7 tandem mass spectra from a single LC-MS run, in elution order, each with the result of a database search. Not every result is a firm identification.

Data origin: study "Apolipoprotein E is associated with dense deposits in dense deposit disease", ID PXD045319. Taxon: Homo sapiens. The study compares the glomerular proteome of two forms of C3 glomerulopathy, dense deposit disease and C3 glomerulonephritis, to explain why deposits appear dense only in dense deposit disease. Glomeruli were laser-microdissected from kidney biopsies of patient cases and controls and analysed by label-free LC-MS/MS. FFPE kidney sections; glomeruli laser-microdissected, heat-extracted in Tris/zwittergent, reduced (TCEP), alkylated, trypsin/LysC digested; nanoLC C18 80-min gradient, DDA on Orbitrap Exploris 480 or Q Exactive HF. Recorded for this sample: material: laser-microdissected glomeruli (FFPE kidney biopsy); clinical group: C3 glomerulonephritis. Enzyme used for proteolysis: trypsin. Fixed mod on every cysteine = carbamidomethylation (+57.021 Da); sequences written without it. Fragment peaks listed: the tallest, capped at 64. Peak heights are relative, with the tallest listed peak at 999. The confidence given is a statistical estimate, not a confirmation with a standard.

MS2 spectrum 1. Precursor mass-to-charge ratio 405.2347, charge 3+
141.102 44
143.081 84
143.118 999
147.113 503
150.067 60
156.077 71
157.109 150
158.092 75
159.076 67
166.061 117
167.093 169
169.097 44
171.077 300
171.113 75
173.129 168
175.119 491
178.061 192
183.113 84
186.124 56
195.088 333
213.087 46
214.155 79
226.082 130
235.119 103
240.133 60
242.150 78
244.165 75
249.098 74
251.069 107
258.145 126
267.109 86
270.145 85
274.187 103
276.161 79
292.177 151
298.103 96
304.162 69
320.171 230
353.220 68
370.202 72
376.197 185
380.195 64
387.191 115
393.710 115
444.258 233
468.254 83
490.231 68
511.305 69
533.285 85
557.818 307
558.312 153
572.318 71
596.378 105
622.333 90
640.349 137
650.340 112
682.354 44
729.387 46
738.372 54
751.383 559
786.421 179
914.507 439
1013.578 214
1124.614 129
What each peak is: {"175.119": "y1", "304.162": "y2", "490.231": "y4", "729.387": "y6", "786.421": "y7", "393.710": "y7++", "914.507": "y8", "1013.578": "y9", "557.818": "y10++", "157.109": "y1-H2O", "158.092": "y1-NH3", "183.113": "b2-H2O", "173.129": "a2"}
Proposed sequence: VTVKGPK(me)GEER, 0.80

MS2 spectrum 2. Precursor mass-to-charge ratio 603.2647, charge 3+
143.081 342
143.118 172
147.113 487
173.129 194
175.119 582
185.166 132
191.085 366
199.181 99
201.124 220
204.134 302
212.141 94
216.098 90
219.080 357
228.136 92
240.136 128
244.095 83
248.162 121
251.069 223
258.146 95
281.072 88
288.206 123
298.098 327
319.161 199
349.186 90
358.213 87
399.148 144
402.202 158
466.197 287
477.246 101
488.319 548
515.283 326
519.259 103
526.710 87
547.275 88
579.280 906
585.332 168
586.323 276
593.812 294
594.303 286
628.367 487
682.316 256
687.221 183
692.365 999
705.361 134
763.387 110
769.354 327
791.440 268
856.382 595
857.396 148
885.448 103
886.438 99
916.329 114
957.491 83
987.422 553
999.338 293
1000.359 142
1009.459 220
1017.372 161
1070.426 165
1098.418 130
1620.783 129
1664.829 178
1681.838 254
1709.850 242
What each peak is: {"147.113": "y1", "204.134": "y2", "319.161": "y3", "466.197": "y4", "579.280": "y5", "692.365": "y6", "791.440": "y7", "298.098": "b2", "399.148": "b3", "515.283": "y5-CH4SO", "628.367": "y6-CH4SO", "999.338": "b9-H2O", "1098.418": "b10-H2O", "216.098": "int(GGT)", "240.136": "int(GTV-H2O)", "258.146": "int(GTV)"}
Proposed sequence: CHTCQN(deam)GGTVILM(ox)DGK, 0.90
Elemental formula: C71H118N22O27S3 | Calculated mass: 1806.7699 Da | Bonds covered: 9 of 15

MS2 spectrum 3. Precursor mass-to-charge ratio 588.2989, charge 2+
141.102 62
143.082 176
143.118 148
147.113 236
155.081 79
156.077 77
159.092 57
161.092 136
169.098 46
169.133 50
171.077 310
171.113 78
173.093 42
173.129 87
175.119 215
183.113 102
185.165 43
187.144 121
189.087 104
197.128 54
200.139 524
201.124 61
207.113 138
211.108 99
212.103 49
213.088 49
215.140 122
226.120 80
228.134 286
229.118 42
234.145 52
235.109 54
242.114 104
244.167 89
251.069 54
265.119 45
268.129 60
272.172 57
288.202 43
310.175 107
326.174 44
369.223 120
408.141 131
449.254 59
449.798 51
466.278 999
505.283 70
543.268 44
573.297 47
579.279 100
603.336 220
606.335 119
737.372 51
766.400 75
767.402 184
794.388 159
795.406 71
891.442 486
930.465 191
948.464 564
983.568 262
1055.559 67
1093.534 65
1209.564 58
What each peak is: {"147.113": "y1", "505.283": "y4", "606.335": "y5", "737.372": "y6", "794.388": "y7", "891.442": "y8", "948.464": "y9", "228.134": "b2", "201.124": "y2-NH3", "930.465": "y9-H2O", "211.108": "b2-NH3", "268.129": "b3-NH3", "200.139": "a2", "212.103": "int(GPG)"}
Proposed sequence: NLGPGMTK(fo)MAK, 0.85
Elemental formula: C49H86N14O15S2 | Calculated mass: 1174.5839 Da | Bonds covered: 7 of 10

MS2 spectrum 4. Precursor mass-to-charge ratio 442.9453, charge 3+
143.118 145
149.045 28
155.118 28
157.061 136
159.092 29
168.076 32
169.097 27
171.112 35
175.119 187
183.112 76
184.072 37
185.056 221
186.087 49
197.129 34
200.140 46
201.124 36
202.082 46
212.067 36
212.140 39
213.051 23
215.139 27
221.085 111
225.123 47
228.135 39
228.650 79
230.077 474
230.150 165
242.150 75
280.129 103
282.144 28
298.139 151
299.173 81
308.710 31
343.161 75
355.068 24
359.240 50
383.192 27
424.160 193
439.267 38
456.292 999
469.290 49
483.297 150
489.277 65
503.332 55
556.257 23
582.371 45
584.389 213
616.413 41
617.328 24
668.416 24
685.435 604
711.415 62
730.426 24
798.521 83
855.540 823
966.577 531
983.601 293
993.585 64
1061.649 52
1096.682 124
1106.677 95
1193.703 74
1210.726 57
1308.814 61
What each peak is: {"175.119": "y1", "503.332": "y4", "616.413": "y5", "308.710": "y5++", "469.290": "b4", "582.371": "b5", "711.415": "b6", "200.140": "y3-NH3++"}
Proposed sequence: ARLQLELSK(me)VR, 0.40

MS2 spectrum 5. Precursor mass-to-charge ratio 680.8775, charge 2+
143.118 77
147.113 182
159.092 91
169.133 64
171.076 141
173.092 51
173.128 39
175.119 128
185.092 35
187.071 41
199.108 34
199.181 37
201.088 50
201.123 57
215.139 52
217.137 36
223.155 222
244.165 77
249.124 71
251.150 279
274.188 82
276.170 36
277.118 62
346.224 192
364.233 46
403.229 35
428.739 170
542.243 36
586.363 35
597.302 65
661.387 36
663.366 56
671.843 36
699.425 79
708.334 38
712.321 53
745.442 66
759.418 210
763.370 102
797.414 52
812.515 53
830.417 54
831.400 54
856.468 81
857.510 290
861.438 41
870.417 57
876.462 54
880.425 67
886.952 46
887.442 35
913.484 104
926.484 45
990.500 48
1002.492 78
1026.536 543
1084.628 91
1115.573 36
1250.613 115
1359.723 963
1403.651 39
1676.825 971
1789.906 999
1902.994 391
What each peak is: {"147.113": "y1", "244.165": "y2", "586.363": "y5", "812.515": "y7", "1084.628": "y10", "277.118": "b2", "876.462": "b8", "249.124": "a2"}
Proposed sequence: FQ(deam)NSAILTIQPK, 0.30

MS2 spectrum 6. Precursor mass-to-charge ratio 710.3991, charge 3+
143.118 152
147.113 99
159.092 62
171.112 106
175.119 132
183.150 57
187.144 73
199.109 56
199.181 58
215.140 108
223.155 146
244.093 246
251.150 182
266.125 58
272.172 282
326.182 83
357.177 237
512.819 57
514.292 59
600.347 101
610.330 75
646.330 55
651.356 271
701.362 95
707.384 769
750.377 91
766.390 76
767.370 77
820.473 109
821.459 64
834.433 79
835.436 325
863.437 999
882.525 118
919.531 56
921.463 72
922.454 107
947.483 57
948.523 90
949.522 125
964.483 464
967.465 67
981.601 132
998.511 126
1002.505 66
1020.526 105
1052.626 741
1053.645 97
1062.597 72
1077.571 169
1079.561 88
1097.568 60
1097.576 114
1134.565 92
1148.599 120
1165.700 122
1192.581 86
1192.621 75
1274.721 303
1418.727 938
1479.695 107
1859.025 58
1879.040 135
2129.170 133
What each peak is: {"175.119": "y1", "272.172": "y2", "514.292": "y4", "651.356": "y5", "326.182": "y5++", "766.390": "y6", "863.437": "y7", "964.483": "y8", "1077.571": "y9", "1148.599": "y10", "1879.040": "y17", "251.150": "b2", "882.525": "b8", "981.601": "b9", "1052.626": "b10", "1165.700": "b11", "223.155": "a2", "143.118": "int(LG-CO)", "171.112": "int(LG)", "187.144": "int(IT-CO)", "199.109": "int(TP)", "215.140": "int(IT)"}
Proposed sequence: HLGVK(me)VFSVAITPDHLEPR, 0.80

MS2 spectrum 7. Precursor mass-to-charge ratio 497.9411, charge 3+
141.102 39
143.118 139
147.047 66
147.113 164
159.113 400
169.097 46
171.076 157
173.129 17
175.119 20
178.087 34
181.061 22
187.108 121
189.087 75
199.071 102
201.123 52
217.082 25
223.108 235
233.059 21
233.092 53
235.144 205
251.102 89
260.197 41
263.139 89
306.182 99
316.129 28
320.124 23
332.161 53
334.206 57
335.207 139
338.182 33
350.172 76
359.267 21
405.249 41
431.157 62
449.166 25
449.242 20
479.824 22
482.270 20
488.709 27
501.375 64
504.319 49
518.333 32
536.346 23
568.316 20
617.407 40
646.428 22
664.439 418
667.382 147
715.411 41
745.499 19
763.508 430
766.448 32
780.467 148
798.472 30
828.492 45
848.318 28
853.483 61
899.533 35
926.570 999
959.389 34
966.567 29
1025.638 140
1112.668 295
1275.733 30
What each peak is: {"147.113": "y1", "260.197": "y2", "359.267": "y3", "501.375": "y4", "664.439": "y5", "763.508": "y6", "926.570": "y7", "1025.638": "y8", "1112.668": "y9", "1275.733": "y10", "217.082": "b2", "199.071": "b2-H2O", "449.166": "b4-H2O", "189.087": "a2", "159.113": "int(SV-CO)", "169.097": "int(SV-H2O)", "187.108": "int(SV)", "223.108": "int(SY-CO)", "233.092": "int(SY-H2O)", "235.144": "int(VY-CO)", "251.102": "int(SY)", "263.139": "int(VY)", "306.182": "int(YK(me))", "332.161": "int(YSV-H2O)", "350.172": "int(YSV)", "405.249": "int(VYK(me))", "449.242": "int(SVYV)", "504.319": "int(VYK(me)V)", "518.333": "int(YK(me)VL)", "568.316": "int(YVYK(me))"}
Proposed sequence: ESYSVYVYK(me)VLK, 0.90
Elemental formula: C72H110N14O20 | Calculated mass: 1490.8021 Da | Bonds covered: 10 of 11